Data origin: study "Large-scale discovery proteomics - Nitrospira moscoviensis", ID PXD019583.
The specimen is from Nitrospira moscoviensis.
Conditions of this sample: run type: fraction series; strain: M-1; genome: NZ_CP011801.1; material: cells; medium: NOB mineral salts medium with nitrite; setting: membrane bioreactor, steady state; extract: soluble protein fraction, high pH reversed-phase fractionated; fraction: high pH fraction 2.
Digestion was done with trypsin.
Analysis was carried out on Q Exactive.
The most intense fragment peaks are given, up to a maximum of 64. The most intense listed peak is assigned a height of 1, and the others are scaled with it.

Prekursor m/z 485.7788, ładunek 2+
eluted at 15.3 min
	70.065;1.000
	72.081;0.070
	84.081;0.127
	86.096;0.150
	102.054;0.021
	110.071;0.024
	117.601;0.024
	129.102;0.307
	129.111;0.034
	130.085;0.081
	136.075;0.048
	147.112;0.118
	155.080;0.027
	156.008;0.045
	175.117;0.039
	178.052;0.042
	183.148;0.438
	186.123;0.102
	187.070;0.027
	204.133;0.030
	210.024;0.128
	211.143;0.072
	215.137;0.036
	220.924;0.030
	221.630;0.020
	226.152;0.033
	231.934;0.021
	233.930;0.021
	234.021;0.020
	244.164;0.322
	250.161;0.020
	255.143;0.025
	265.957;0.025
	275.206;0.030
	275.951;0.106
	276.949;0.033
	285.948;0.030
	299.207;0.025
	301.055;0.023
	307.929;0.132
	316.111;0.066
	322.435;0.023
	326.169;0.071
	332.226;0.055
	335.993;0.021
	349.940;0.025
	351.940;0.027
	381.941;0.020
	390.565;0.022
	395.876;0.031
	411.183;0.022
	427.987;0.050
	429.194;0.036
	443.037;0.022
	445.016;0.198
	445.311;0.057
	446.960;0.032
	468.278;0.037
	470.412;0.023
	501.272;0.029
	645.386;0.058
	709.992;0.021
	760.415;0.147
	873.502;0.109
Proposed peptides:
1) PLDAELGKK	very high
PTMs: none | Theoretical neutral mass: 969.5495 Da | Mass error: -6.6 ppm | Organism: Nitrospira moscoviensis | Order taken from the database: A4-E5
Fragment ions:
  147.112 y(1) +K
  275.206 y(2) +K
  332.226 y(3) +G
  445.311 y(4) +L
  645.386 y(6) +AE
  760.415 y(7) +D
  873.502 y(8) +L
  211.143 b(2) +PL
  326.169 b(3) +D
  129.102 y(1)-H2O
  130.085 y(1)-NH3
  183.148 a(2)
  186.123 internal GK
  187.070 internal DA
  299.207 internal LGK
  316.111 internal DAE
  429.194 internal LDAE
  70.065 P immonium
  84.081 K-NH3 immonium
  86.096 L/I immonium
  102.054 E immonium